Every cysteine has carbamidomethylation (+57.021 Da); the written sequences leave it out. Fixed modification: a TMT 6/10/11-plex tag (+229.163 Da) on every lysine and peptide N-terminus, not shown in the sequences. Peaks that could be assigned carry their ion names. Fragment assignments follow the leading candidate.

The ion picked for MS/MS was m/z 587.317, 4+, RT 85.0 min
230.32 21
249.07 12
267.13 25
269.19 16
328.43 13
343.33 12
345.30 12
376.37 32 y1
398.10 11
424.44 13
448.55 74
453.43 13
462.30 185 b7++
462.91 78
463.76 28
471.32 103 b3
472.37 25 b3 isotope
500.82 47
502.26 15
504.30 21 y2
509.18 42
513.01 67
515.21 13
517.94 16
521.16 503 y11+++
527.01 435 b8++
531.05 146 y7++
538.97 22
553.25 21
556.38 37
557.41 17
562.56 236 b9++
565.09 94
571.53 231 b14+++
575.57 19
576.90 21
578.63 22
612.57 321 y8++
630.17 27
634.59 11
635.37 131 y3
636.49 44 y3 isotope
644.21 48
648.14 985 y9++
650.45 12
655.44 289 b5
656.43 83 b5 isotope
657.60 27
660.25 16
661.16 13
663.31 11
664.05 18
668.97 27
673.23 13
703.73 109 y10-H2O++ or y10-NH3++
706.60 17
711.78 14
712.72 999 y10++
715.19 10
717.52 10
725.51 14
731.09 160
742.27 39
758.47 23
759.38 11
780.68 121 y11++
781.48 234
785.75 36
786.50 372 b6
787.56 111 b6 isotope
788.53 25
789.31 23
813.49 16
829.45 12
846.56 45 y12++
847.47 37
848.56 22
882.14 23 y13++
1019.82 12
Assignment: LGAIAMHEAYGRPDMQK, probability 0.99
Modifications: only the fixed ones
Molecular formula: C97[13C]8H170N26[15N]2O28S2
Monoisotopic mass: 2345.2390 Da
Matched intensity: 76%
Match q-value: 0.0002
From protein: FERM domain-containing protein (PAPYR_3103, A0ABQ8UT07)
Protein positions: 115-131
Taxon: Paratrimastix pyriformis

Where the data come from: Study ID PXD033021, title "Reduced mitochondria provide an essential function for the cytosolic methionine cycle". The sample under study is from Paratrimastix pyriformis. Recorded for this sample: material: cells; tmt channels: differential centrifugation subcellular fractions (LOPIT). Protease used: trypsin. Peptides were fragmented with CID and the spectra were recorded on Orbitrap Fusion. The fragment scans are low resolution (about ±0.5 m/z).